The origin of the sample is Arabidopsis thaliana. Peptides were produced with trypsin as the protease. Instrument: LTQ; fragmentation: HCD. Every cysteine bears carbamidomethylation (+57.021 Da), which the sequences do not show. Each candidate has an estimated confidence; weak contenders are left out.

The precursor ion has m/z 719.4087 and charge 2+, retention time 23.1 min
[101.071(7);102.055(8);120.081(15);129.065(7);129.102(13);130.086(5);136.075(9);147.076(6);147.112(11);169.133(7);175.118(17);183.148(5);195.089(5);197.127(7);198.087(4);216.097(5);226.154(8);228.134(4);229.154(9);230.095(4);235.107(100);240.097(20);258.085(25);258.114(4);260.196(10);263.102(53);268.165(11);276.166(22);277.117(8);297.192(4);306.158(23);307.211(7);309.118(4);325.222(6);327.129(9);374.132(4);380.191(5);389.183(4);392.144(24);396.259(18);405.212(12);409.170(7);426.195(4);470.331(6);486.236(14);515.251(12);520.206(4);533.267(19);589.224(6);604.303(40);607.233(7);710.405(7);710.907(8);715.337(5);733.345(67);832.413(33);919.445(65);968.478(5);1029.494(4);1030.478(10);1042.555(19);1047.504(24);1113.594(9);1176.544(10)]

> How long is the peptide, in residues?
13 amino acid residues.

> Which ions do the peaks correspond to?
147.11	y1+ +K
260.20	y2+ +L
470.33	y4+ +PI
1042.56	y9+
1113.59	y10+ +A
226.15	b2+ +KP
325.22	b3+ +V
396.26	b4+ +A
968.48	b9+
533.27	b10++ +P
129.10	y1-H2O+
130.09	y1-NH3+
307.21	b3-H2O+
710.41	precursor-H2O++
102.06	immonium E
710.91	precursor-H2O++ isotope

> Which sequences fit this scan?
KPVAPVESCPILK, very high
Probably co-isolated: DFEQSVEAQETR [z=2] - y1+ 175.12, b2+ 263.10, y2+ 276.17, b3+ 392.14, y5+ 604.30, b5+ 607.23, y6+ 733.35, y7+ 832.41, y8+ 919.45, y9+ 1047.50, y10+ 1176.54